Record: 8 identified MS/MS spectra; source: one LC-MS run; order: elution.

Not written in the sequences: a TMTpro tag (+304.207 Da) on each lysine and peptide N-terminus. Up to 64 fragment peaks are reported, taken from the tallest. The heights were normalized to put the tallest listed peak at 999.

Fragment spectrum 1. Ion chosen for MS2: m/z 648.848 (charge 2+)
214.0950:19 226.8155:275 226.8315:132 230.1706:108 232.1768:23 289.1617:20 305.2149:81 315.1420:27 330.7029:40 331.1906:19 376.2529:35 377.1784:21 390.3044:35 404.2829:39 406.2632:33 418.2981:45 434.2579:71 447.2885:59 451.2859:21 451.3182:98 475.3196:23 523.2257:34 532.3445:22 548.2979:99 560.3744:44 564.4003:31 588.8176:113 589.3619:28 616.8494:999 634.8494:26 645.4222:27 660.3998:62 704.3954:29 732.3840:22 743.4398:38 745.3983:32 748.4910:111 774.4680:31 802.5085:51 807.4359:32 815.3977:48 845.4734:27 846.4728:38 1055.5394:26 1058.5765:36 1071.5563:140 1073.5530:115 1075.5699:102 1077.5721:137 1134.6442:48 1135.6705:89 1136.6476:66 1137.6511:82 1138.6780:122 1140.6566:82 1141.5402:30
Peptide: LNGAM[Oxidation]ISDR, probability 90%
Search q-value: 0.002; Neutral mass: 1295.681 Da
Annotated peaks:
616.85  p-CH4SO++
305.21  whole tag
660.40  b(4)+
815.40  y(8)-CH4SO+
418.30  b(1)+
743.44  b(5)-CH4SO+
1058.58  b(8)-CH4SO+
390.30  a(1)+
807.44  b(5)+
589.36  b(3)+
532.34  b(2)+
377.18  y(3)+

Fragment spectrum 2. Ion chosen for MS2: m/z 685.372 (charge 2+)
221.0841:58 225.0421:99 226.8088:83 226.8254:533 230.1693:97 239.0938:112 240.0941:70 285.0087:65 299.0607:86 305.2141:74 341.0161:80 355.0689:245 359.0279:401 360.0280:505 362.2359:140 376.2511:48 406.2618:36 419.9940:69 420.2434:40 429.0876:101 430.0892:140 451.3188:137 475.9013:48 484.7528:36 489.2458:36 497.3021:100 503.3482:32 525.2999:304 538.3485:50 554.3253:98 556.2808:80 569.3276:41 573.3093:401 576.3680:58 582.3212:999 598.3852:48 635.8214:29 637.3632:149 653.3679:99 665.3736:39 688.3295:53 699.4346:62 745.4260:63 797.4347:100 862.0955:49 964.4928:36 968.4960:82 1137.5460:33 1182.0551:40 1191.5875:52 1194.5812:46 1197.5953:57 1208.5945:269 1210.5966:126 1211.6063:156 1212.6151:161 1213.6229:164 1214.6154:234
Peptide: TYLDNGINR, probability 90%
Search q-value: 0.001; Neutral mass: 1368.729 Da
Annotated peaks:
573.31  y(5)+
797.43  b(4)+
968.50  b(6)+
556.28  y(5)-NH3+
305.21  whole tag
688.33  y(6)+
569.33  b(2)+
964.49  y(8)+
406.26  b(1)+

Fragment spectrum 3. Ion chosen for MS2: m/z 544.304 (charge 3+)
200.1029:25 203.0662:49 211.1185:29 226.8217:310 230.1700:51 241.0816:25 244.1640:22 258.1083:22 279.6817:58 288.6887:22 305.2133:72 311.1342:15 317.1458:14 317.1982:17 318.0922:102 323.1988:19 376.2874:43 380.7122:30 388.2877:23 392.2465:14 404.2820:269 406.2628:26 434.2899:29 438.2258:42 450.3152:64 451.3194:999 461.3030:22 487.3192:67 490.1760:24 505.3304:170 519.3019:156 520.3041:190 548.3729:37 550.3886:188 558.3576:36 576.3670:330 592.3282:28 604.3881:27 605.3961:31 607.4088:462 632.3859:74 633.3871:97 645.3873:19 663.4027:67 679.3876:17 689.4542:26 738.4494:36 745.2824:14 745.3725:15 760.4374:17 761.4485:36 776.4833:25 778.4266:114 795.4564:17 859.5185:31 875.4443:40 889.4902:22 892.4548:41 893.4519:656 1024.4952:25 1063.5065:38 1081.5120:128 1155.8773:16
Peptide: VTASDDMGVK, probability 99%
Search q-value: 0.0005; Neutral mass: 1629.890 Da
Annotated peaks:
451.32  y(1)+
893.45  b(6)+
607.41  y(3)+
576.37  b(3)+
404.28  b(1)+
550.39  y(2)+
505.33  b(2)+
1081.51  b(8)+
778.43  b(5)+
318.09  internal SDD
305.21  whole tag
487.32  b(2)-H2O+
663.40  b(4)+
203.07  internal SD
376.29  a(1)+
875.44  b(6)-H2O+
1063.51  b(8)-H2O+
548.37  a(3)+
738.45  y(4)+
558.36  b(3)-H2O+
434.29  y(1)-NH3+
1024.50  b(7)+
645.39  b(4)-H2O+

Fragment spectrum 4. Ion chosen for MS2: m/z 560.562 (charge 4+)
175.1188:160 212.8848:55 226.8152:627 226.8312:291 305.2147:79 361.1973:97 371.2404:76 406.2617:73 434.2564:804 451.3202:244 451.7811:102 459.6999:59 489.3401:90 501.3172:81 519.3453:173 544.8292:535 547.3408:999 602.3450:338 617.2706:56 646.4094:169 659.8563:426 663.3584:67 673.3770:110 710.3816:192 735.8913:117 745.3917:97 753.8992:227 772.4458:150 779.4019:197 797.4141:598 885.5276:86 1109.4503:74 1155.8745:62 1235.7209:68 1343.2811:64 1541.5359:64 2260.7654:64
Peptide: EIVSSTDDSVIVYRPVR, probability 99%
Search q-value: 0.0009; Neutral mass: 2238.219 Da
Annotated peaks:
547.34  b(2)+
434.26  b(1)+
797.41  y(14)++
544.83  y(9)++
659.86  y(11)++
602.35  y(10)++
753.90  y(13)++
710.38  y(12)++
519.35  a(2)+
646.41  b(3)+
175.12  y(1)+
772.45  y(6)-NH3+
673.38  y(5)-NH3+
451.78  y(7)++
745.39  y(13)-NH3++
885.53  y(7)-NH3+
501.32  y(8)++
305.21  whole tag
371.24  y(3)+
406.26  a(1)+

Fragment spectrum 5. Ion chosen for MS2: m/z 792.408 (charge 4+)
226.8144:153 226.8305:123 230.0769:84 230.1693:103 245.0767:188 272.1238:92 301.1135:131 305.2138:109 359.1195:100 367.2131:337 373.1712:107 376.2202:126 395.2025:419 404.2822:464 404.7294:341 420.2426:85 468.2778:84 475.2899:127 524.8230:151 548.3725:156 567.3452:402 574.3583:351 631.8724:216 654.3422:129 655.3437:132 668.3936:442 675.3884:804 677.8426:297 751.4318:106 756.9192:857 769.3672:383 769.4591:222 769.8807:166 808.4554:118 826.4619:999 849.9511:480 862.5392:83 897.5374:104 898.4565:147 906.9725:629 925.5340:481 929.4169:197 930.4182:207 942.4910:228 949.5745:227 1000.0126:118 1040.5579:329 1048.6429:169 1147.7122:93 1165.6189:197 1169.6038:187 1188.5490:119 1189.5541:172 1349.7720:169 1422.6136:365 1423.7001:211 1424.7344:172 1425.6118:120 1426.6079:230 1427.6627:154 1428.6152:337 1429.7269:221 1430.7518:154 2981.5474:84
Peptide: VYTTGVDENANDAYSDVVSGTRPK, probability 99%
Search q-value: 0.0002; Neutral mass: 3165.603 Da
Annotated peaks:
826.46  b(5)+
756.92  y(11)++
675.39  y(10)++
906.97  y(14)++
925.53  b(6)+
849.95  y(13)++
404.28  b(1)+
668.39  b(3)+
567.35  b(2)+
574.36  y(8)++
1040.56  b(7)+
942.49  y(15)++
949.57  y(6)+
631.87  y(9)++
245.08  internal DE
1169.60  b(8)+
1349.77  y(10)+
1048.64  y(7)+
548.37  y(2)+
524.82  y(7)++
898.46  y(14)-NH3++
301.11  internal AND
475.29  y(6)++
808.46  b(5)-H2O+
305.21  whole tag
373.17  internal TGVD
751.43  b(4)-H2O+
897.54  a(6)+
359.12  internal DEN
1147.71  y(8)+
272.12  internal GVD
230.08  internal ND
862.54  y(5)+

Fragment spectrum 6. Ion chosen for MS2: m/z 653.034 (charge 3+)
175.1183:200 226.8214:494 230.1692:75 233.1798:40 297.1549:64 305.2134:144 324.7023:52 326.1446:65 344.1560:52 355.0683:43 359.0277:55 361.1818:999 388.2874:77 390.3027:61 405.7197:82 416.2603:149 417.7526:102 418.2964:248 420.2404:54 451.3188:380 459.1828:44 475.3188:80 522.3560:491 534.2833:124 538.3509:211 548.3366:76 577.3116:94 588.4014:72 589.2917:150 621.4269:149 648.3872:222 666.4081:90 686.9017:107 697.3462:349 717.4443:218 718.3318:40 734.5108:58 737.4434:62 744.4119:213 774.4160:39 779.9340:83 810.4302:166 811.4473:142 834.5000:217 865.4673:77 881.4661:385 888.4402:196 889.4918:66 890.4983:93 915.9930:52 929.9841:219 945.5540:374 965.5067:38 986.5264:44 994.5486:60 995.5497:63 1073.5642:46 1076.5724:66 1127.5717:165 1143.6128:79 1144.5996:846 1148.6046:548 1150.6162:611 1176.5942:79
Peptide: DNYLAIEPAQSK, probability 99%
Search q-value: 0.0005; Neutral mass: 1956.080 Da
Annotated peaks:
881.47  b(5)+
451.32  y(1)+
697.35  b(3)+
834.50  y(5)+
538.35  y(2)+
810.43  b(4)+
305.21  whole tag
534.28  b(2)+
417.75  y(5)++
666.41  y(3)+
297.15  internal PAQ
995.55  b(6)+ iso1
737.44  y(4)+
994.55  b(6)+
420.24  b(1)+
324.70  y(3)-H2O++

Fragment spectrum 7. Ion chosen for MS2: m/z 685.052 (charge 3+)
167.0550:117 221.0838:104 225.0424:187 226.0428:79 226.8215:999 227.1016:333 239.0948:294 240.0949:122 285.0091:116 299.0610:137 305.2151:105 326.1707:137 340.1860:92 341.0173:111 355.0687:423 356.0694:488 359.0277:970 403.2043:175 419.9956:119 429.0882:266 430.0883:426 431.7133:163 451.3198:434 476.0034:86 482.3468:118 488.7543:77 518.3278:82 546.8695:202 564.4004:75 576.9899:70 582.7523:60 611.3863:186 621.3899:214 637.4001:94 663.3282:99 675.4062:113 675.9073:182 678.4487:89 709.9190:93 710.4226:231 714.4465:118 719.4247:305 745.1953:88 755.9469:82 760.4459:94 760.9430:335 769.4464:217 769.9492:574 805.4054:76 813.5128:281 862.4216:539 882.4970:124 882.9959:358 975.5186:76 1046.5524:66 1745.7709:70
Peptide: AGDDAAGLAISENLK, probability 90%
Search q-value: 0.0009; Neutral mass: 2052.134 Da
Annotated peaks:
862.42  b(7)+
451.32  y(1)+
305.22  whole tag
663.33  b(4)+
678.45  y(3)+
975.52  b(8)+
805.41  b(6)+
564.40  y(2)+
1046.55  b(9)+

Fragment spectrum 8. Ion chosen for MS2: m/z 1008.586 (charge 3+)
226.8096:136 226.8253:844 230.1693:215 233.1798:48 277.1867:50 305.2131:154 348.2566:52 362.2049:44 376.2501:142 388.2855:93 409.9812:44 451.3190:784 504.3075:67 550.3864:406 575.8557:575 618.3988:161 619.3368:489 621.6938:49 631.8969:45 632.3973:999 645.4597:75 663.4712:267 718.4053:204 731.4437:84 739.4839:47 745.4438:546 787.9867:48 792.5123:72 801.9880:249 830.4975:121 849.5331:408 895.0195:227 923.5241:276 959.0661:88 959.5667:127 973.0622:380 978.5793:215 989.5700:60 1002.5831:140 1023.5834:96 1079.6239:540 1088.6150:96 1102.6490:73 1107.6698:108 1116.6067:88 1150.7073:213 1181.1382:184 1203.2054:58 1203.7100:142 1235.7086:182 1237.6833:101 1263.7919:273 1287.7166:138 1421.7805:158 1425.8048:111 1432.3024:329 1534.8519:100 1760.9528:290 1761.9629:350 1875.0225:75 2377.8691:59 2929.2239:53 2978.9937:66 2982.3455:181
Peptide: AQDVKLPELGEGVTEGELVK, probability 99%
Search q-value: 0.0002; Neutral mass: 3022.736 Da
Annotated peaks:
632.40  b(6)++
451.32  y(1)+
575.86  b(5)++
745.44  b(8)++
1079.62  y(7)+
619.34  b(3)+
849.53  y(5)+
550.39  y(2)+
973.06  b(13)++
1761.96  y(14)+ iso1
1760.95  y(14)+
923.52  b(12)++
1263.79  b(6)+
663.47  y(3)+
801.99  b(9)++
895.02  b(11)++
978.58  y(6)+
1150.71  b(5)+
718.41  b(4)+
1181.14  b(17)++
1235.71  y(9)+
1421.78  y(11)+
305.21  whole tag
376.25  b(1)+
1203.71  y(17)++ iso1
1002.58  p-H2O+++
830.50  b(10)++
1237.68  b(18)++
1534.85  y(12)+
1023.58  b(14)++
645.46  y(3)-H2O+
792.51  y(4)+
504.31  b(2)+
1203.21  y(17)++
348.26  a(1)+

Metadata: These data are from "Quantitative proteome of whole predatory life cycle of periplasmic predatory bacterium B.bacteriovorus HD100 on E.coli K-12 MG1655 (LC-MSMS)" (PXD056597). Organism(s): Bdellovibrio bacteriovorus HD100. Experimental condition: strain: HD100 and K-12 MG1655; material: cell pellet; genotype: wild type; medium: Ca/HEPES buffer. Peptides were produced with trypsin as the protease. The instrument was Orbitrap Fusion Lumos.